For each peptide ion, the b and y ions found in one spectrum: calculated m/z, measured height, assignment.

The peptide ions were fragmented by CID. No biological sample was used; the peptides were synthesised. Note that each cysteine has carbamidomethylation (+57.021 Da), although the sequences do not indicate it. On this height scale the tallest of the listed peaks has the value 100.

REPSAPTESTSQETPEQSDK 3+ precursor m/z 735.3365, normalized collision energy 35
703.33=100 y6
751.34=94 b14 2+
804.37=73 y7
700.82=71 b13 2+
636.30=35 b12 2+
933.42=33 y8
541.27=18 b5
864.39=16 b16 2+
349.17=14 y3
971.93=14 b18 2+
1061.47=13 y9
868.42=11 b8
1056.50=10 b10
1148.51=9 y10
832.37=8 y15 2+
477.23=8 y4
574.76=8 y10 2+
668.80=7 y12 2+
955.45=7 b9
478.23=6 b9 2+
1143.53=6 b11
531.24=6 y9 2+
572.27=5 b11 2+
352.17=5 y6 2+
528.75=5 b10 2+
434.71=4 b8 2+
402.69=4 y7 2+
625.28=4 y11 2+
470.24=3 b4
606.27=3 y5
1271.59=3 b12
262.14=3 y2
286.15=2 b2
799.87=2 b15 2+
959.93=2 y18 2+
638.33=1 b6
1249.55=1 y11
1501.68=1 b14
739.37=1 b7
911.40=1 y17 2+
467.21=1 y8 2+
1336.59=1 y12
1400.63=1 b13
370.19=1 b7 2+
383.20=1 b3
271.14=1 b5 2+
303.64=1 y5 2+
1465.63=1 y13
319.67=1 b6 2+
239.12=1 y4 2+

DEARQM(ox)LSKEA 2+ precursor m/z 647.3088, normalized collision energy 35
602.78=100 b10 2+
525.27=44 y9 2+
947.43=43 b8
860.39=32 b7
589.80=28 y10 2+
1075.52=15 b9
747.31=9 b6
472.22=9 b4
538.26=9 b9 2+
434.22=8 y4
347.19=7 y3
600.27=4 b5
547.31=4 y5
474.22=3 b8 2+
245.08=2 b2
219.10=2 y2
489.76=1 y8 2+
822.40=1 y7
694.34=1 y6
430.70=1 b7 2+
978.50=1 y8
1049.54=1 y9
316.11=1 b3
374.16=1 b6 2+
300.64=1 b5 2+
274.16=1 y5 2+

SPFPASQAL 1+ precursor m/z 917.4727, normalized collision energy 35
586.32=100 y6
786.38=46 b8
733.39=43 y7
715.34=24 b7
500.25=11 b5
587.28=9 b6
418.23=4 y4
830.44=3 y8
429.21=1 b4
331.20=1 y3
332.16=1 b3

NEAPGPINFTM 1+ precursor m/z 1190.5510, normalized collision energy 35
876.43=100 y8
947.47=23 y9
1041.50=7 b10
940.45=6 b9
722.35=3 y6
679.34=2 b7
793.38=2 b8
779.38=1 y7
1076.51=1 y10
512.22=1 y4
566.26=1 b6
625.30=1 y5
469.20=1 b5
412.18=1 b4
398.17=1 y3

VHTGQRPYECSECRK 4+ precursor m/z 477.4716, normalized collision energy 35
557.58=100 y13 3+
523.90=15 y12 3+
237.13=14 b2
592.29=10 y4
603.27=10 y14 3+
614.76=8 y9 2+
614.78=8 b10 2+
462.21=7 y10 3+
420.18=7 y6 2+
463.24=5 y3
587.59=5 b14 3+
232.13=3 y3 2+
534.76=3 b9 2+
470.24=2 b8 2+
679.32=2 y5
679.36=2 b6
785.35=2 y12 2+
340.16=2 y5 2+
340.19=2 b6 2+
338.18=1 b3
566.23=1 y8 2+
259.48=1 b7 3+
722.82=1 b12 2+
658.30=1 b11 2+
504.89=1 y11 3+
839.35=1 y6
410.17=1 y9 3+
410.19=1 b10 3+
692.81=1 y10 2+
377.82=1 y8 3+
756.84=1 y11 2+
356.85=1 b9 3+
147.11=1 y1
296.65=1 y4 2+
313.83=1 b8 3+
482.21=1 b12 3+
303.21=1 y2
395.20=1 b4
262.13=1 b5 2+
155.09=1 y3 3+
198.10=1 y4 3+
198.11=1 b4 2+
227.11=1 y5 3+
227.13=1 b6 3+
939.48=1 b8
1131.46=1 y8
968.39=1 y7

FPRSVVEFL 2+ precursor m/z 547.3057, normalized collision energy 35
481.76=100 b8 2+
815.44=89 b7
279.17=41 y2
686.40=34 b6
408.21=28 y3
408.22=28 b7 2+
962.51=20 b8
587.33=9 b5
507.28=4 y4
401.23=4 b3
473.77=3 y8 2+
849.48=2 y7
343.70=2 b6 2+
946.54=1 y8
693.38=1 y6
245.13=1 b2
425.25=1 y7 2+
606.35=1 y5
488.26=1 b4
294.17=1 b5 2+